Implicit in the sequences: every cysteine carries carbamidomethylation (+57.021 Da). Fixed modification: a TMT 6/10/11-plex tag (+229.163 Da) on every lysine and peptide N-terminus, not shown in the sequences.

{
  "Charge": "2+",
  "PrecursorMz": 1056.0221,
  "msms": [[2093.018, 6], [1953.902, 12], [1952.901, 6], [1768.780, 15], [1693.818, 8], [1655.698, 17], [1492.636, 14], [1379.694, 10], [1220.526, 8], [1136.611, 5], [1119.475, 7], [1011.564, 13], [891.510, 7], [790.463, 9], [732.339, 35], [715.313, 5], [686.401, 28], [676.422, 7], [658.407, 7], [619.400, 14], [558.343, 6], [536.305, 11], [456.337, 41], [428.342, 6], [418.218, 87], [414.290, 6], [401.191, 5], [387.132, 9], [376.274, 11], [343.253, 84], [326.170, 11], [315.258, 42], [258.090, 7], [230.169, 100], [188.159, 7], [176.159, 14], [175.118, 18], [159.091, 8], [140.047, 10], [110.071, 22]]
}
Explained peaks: 175.118 = y1 +R, 418.218 = y3 +WG, 732.339 = y6 +QAD, 1119.475 = y11, 1220.526 = y12 +T, 1492.636 = y15 +GNT, 1655.698 = y16 +Y, 1768.780 = y17 +I, 343.253 = b1 +I, 456.337 = b2 +I, 619.400 = b3 +Y, 676.422 = b4 +G, 790.463 = b5 +N, 891.510 = b6 +T, 1136.611 = b9 +TGS, 1379.694 = b12 +AGD, 1693.818 = b15 +QAD, 401.191 = y3-NH3, 715.313 = y6-NH3, 658.407 = b4-H2O, 315.258 = a1, 428.342 = a2, 159.091 = W immonium, 230.169 = intact tag
Putative peptide: IIYGNTTGSAGDQADWGR (prob. 0.99)
PTMs: only the fixed ones
Molecular formula: C88[13C]4H140N25[15N]O31
Mass error: +0.7 ppm
Cleavages seen: 11 of 17
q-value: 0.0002

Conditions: The sample was sourced from Nematostella vectensis. Experimental condition: material: decellularized mesoglea (extracellular matrix). Protein digestion was performed with trypsin. Instrument for these spectra: Q Exactive.